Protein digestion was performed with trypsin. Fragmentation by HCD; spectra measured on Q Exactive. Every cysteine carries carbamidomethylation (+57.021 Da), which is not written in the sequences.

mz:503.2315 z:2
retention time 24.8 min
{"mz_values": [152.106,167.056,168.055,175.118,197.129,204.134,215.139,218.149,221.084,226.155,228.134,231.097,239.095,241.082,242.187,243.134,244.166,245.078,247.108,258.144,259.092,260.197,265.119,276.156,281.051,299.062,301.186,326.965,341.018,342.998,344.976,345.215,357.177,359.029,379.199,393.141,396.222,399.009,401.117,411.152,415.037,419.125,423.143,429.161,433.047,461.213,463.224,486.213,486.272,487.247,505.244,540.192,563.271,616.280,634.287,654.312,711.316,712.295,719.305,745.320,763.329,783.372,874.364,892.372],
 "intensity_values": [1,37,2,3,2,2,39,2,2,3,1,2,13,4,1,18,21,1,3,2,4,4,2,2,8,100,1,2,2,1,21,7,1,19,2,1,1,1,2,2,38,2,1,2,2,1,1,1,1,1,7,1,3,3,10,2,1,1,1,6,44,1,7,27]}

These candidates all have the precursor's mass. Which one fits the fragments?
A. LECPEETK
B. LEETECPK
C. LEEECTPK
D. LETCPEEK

C fits best. b and y ion matches: 3 for A, 5 for B, 7 for C and 4 for D.

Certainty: 99%
Peak identities: a2 (215.139), y2-H2O (226.155), b2 (243.134), y2 (244.166), y3 (345.215), EEC internal (419.125), y4 (505.244), y5-H2O (616.280), y5 (634.287), y6-H2O (745.320), y6 (763.329), y7-H2O (874.364), y7 (892.372)